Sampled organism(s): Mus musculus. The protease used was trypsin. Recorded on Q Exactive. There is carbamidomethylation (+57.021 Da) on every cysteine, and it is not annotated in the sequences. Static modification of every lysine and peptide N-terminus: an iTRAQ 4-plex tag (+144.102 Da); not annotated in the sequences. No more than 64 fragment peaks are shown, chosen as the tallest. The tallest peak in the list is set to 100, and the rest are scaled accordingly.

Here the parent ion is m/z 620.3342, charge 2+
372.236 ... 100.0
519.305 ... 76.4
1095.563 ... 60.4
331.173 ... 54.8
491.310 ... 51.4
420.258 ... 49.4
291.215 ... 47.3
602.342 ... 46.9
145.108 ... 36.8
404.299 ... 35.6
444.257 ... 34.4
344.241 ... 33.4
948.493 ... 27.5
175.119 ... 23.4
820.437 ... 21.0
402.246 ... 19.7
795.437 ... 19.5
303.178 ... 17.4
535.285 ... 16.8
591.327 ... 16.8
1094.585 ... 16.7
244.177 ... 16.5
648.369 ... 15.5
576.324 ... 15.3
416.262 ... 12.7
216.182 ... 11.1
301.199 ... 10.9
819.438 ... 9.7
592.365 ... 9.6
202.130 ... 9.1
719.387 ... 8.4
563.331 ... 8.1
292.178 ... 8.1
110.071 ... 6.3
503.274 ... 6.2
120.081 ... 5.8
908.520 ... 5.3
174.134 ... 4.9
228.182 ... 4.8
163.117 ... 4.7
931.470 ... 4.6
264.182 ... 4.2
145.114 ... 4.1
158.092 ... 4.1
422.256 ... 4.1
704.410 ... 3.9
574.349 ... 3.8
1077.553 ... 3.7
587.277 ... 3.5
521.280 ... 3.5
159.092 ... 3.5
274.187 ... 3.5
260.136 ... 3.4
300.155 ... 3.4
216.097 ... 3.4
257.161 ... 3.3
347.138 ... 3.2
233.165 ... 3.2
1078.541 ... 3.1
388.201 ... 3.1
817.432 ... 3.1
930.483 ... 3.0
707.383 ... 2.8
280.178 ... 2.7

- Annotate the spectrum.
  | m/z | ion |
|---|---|
| 175.119 | y1 |
| 274.187 | y2 |
| 719.387 | y6 |
| 820.437 | y7 |
| 948.493 | y8 |
| 292.178 | b1 |
| 521.280 | b3 |
| 707.383 | b5 |
| 158.092 | y1-NH3 |
| 257.161 | y2-NH3 |
| 388.201 | y3-NH3 |
| 930.483 | y8-H2O |
| 931.470 | y8-NH3 |
| 503.274 | b3-H2O |
| 602.342 | b4-H2O |
| 817.432 | b6-H2O |
| 264.182 | a1 |
| 120.081 | imm(F) |
| 145.108 | tag ion |

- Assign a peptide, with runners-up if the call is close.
  FQTVSQMVR
Assignment confidence: confident, 99%